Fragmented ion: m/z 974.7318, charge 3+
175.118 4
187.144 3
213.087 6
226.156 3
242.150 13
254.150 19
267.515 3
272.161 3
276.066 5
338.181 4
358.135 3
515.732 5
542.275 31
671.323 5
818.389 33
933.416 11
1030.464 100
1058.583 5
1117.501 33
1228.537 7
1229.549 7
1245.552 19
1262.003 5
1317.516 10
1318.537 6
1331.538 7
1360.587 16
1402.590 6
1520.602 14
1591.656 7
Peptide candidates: {"GTIQNDSC[Carbamidomethyl]HGNFAC[Carbamidomethyl]DQSPDFEGFYR": "99%"}
Calculated mass: 2921.1770 Da | Matched intensity: 95% | Backbone bonds with an ion: 14 of 24 | Observed mass: 2921.174 Da | Order taken from the database: G1-I3, N5-F12, G22-F23
Annotated peaks:
ion	m/z
y1+	175.12
y2+	338.18
y4+	542.28
y5+	671.32
y6+	818.39
y7+	933.42
y8+	1030.46
y8++	515.73
y9+	1117.50
y10+	1245.55
y11+	1360.59
y12+	1520.60
y13+	1591.66
y21++	1262.00
b3+	272.16
b12+	1331.54
b13+	1402.59
y10-NH3+	1228.54
y22-NH3++	1317.52
b3-H2O+	254.15
int PD	213.09
int IQ	242.15
int C[Carbamidomethyl]D	276.07
int QND	358.14
y10-NH3+ 13C	1229.55

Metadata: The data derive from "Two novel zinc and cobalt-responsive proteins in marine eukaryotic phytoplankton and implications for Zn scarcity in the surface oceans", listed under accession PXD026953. Experimental condition: organism: Thalassiosira pseudonana; strain: CCMP1335; material: whole cells; treatment: cobalt added (no zinc); time: log phase; medium: EDTA-buffered trace metal seawater medium. Enzymatic digestion was performed using trypsin. Instrument = Q Exactive.